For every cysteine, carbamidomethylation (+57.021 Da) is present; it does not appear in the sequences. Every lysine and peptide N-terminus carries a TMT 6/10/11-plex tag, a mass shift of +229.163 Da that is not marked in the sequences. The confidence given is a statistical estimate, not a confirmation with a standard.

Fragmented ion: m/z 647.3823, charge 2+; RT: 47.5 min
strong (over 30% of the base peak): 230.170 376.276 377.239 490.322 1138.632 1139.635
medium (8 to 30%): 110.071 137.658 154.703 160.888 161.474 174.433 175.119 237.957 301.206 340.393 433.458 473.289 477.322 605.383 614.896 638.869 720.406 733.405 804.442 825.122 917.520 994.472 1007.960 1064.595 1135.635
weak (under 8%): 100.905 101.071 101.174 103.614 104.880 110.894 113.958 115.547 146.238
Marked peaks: {"376.28": "y1", "733.41": "y4", "917.52": "y6", "377.24": "b1", "490.32": "b2", "804.44": "b5", "473.29": "y2-NH3", "638.87": "precursor-NH3^2+", "230.17": "tag ion"}
Suggested sequence: FLAENNK
Conf.: 0.95
Other candidates: none
Mods: only the fixed ones; Monoisotopic mass: 1292.7494 Da; Precursor mass error: +0.5 ppm; Share of listed intensity explained: 42%; Protein match: VPS35 endosomal protein-sorting factor-like (VPS35L, A0ABI7ZDQ0); Organism: Felis catus; Measured neutral mass: 1292.750 Da

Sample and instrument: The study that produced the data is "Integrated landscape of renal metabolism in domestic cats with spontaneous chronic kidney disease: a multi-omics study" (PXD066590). The sample was obtained from Felis catus. For digestion, trypsin was used. For these measurements the instrument was Orbitrap Fusion Lumos.